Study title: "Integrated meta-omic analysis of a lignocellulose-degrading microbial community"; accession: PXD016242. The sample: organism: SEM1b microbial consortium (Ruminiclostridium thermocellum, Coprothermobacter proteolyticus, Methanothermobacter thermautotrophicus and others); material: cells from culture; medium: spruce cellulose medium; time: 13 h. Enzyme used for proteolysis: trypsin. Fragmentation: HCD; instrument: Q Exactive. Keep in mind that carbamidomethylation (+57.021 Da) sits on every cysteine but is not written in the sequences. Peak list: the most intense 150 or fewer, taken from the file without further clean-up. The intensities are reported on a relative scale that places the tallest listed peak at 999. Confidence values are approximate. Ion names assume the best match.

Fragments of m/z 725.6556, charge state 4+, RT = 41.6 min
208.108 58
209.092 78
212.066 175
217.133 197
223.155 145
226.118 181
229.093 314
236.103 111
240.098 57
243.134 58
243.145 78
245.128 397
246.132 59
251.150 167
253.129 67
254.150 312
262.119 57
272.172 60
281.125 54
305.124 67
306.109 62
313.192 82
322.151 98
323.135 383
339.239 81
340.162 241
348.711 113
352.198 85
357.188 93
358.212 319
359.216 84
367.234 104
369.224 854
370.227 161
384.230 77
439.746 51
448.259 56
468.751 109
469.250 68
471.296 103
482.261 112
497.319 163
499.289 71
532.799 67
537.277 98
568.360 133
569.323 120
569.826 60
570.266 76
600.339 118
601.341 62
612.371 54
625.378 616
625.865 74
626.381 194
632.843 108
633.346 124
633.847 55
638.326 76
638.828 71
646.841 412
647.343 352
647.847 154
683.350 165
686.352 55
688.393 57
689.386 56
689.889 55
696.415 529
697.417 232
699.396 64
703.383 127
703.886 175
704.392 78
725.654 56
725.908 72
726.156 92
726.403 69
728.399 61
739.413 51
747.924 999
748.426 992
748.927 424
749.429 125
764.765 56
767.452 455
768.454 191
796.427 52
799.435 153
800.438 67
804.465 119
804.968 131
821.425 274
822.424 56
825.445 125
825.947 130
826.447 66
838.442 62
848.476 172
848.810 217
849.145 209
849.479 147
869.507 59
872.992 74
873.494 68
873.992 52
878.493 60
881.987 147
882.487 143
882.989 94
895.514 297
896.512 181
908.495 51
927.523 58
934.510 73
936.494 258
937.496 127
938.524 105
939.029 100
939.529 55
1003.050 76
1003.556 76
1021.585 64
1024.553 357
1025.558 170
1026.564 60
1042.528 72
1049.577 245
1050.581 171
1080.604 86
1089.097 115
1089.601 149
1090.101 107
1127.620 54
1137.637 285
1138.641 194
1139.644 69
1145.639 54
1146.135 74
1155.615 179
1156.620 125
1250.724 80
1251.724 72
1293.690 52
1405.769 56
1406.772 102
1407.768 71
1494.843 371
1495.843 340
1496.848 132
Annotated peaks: y2 +PR = 272.172, y3 +P = 369.224, y4 +K = 497.319, y5 +A = 568.360, y6 +G = 625.378, y6 2+ = 313.192, y7 +A = 696.415, y7 2+ = 348.711, y8 +A = 767.452, y8 2+ = 384.230, y9 +Q = 895.514, y9 2+ = 448.259, y10 +E = 1024.553, y11 +L = 1137.637, y11 2+ = 569.323, y12 +I = 1250.724, y12 2+ = 625.865, y13 2+ +F = 699.396, y14 +P = 1494.843, y14 2+ = 747.924, y15 2+ +I = 804.465, y16 2+ +H = 872.992, y20 2+ = 1089.097, y21 2+ +L = 1145.639, y24 3+ +PGV = 848.476, b2 +NN = 229.093, b3 +K = 357.188, b8 = 838.442, b10 +GF = 1042.528, b11 +I = 1155.615, b12 2+ +H = 646.841, b13 +I = 1405.769, b13 2+ = 703.383, b15 2+ +PF = 825.445, b16 2+ +I = 881.987, b17 2+ +L = 938.524, b18 2+ +E = 1003.050, y3-NH3 = 352.198, y9-NH3 2+ = 439.746, y14-NH3 2+ = 739.413, b2-NH3 = 212.066, b3-NH3 = 340.162, b12-NH3 2+ = 638.326, a11 = 1127.620, precursor 4+ = 725.654, PF-CO internal = 217.133, IH-CO internal = 223.155, LE internal = 243.134, NK internal = 243.145, PF internal = 245.128, IH internal = 251.150, PGV internal = 254.150, IPF internal = 358.212, PGVL internal = 367.234, IPFI internal = 471.296, PGVLN[Deamidated] internal = 482.261, PFILE internal = 600.339, PFILEQ internal = 728.399, PF internal 13C = 246.132, IPF internal 13C = 359.216, y3 13C = 370.227, y11 2+ 13C = 569.826, PFILE internal 13C = 601.341, y6 13C = 626.381, b12-NH3 2+ 13C = 638.828, b12 2+ 13C = 647.343, b12 2+ 13C2 = 647.847, y7 13C = 697.417, b13 2+ 13C = 703.886, b13 2+ 13C2 = 704.392, precursor 4+ 13C = 725.908, precursor 4+ 13C2 = 726.156, precursor 4+ 13C3 = 726.403, y14 2+ 13C = 748.426, y14 2+ 13C2 = 748.927, y14 2+ 13C3 = 749.429, y8 13C = 768.454, y15 2+ 13C = 804.968, b15 2+ 13C = 825.947, b15 2+ 13C2 = 826.447, y24 3+ 13C = 848.810, y24 3+ 13C2 = 849.145, y24 3+ 13C3 = 849.479, y16 2+ 13C = 873.494, y16 2+ 13C2 = 873.992, b16 2+ 13C = 882.487, b16 2+ 13C2 = 882.989, y9 13C = 896.512, b17 2+ 13C = 939.029, b17 2+ 13C2 = 939.529, b18 2+ 13C = 1003.556, y10 13C = 1025.558, y10 13C2 = 1026.564, y20 2+ 13C = 1089.601, y20 2+ 13C2 = 1090.101, y11 13C = 1138.641, y11 13C2 = 1139.644, y21 2+ 13C = 1146.135, b11 13C = 1156.620, y12 13C = 1251.724, y14 13C = 1495.843, y14 13C2 = 1496.848
ID: NNKPGVLN[Deamidated]GFIHIPFILEQAAGAKPPR 98%
Modifications: deamidation on N8 | Monoisotopic mass: 2898.5868 Da | Bond coverage: 21 of 26 | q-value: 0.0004 | Taxon: Coprothermobacter proteolyticus | Precursor neutral mass: 2898.593 Da | Stretches of unproven order: P4-V6, G9-F10, P26-R27